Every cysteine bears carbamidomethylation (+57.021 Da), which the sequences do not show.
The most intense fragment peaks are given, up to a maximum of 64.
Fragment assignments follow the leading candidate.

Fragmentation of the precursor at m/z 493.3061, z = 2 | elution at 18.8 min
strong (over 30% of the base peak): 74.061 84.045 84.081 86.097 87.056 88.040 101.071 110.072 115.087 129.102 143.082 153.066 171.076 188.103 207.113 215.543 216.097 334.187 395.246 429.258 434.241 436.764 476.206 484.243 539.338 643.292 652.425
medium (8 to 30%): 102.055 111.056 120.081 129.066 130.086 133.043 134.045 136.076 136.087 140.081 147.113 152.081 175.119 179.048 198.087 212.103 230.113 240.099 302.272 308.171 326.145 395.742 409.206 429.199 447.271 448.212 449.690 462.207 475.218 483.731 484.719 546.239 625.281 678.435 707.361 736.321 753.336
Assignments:
m/z 110.072: imm(H)
m/z 86.097: imm(L/I)
m/z 539.338: y4
m/z 334.187: b3
m/z 84.081: imm(K-17)
m/z 652.425: y5
m/z 129.102: y1-18
m/z 395.246: y6^2
m/z 429.258: b4-18
m/z 147.113: y1
m/z 308.171: internal GHL
m/z 130.086: y1-17
m/z 447.271: b4
First choice: [+26.0157]-LGHLVHRK (0.40)
Precursor neutral mass: 984.598 Da

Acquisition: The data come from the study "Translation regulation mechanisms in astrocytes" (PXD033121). The sample under study is from Mus musculus. Proteolysis was carried out with trypsin. The instrument was Q Exactive HF, and the fragmentation method was HCD.